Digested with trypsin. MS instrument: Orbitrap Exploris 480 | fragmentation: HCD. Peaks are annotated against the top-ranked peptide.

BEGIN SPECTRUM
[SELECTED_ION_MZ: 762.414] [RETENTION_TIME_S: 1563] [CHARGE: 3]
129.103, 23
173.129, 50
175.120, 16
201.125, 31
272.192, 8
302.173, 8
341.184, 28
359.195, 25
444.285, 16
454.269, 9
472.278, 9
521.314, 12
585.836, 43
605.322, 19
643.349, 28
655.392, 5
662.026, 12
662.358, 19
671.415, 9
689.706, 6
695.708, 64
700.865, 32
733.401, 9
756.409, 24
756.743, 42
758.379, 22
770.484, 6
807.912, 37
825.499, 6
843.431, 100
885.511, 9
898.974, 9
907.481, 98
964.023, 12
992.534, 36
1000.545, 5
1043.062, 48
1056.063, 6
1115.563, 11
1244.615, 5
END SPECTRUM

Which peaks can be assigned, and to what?
y1+ +R at 175.120, y4++ +IVR at 272.192, y9++ at 521.314, y10++ +E at 585.836, y11++ +D at 643.349, y12++ +D at 700.865, y13++ +D at 758.379, y14++ +V at 807.912, y15++ +A at 843.431, y16++ +K at 907.481, y17++ +I at 964.023, y18++ +G at 992.534, y18+++ at 662.026, y19++ +T at 1043.062, y19+++ at 695.708, y20+++ +L at 733.401, b2+ +SL at 201.125, b3+ +T at 302.173, b4+ +G at 359.195, b5+ +I at 472.278, b7+ +KA at 671.415, b8+ +V at 770.484, b9+ +D at 885.511, b10+ +D at 1000.545, b11+ +D at 1115.563, b12+ +E at 1244.615, b20++ at 1056.063, y5-NH3+ at 655.392, y7-NH3+ at 825.499, y16-NH3++ at 898.974, b4-H2O+ at 341.184, b5-H2O+ at 454.269, a2+ at 173.129, a5+ at 444.285, parent-H2O+++ at 756.409, parent-NH3+++ at 756.743, y18+++ isotope at 662.358

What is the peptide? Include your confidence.
SLTGIKAVDDDEQAGIEIVRR [confident]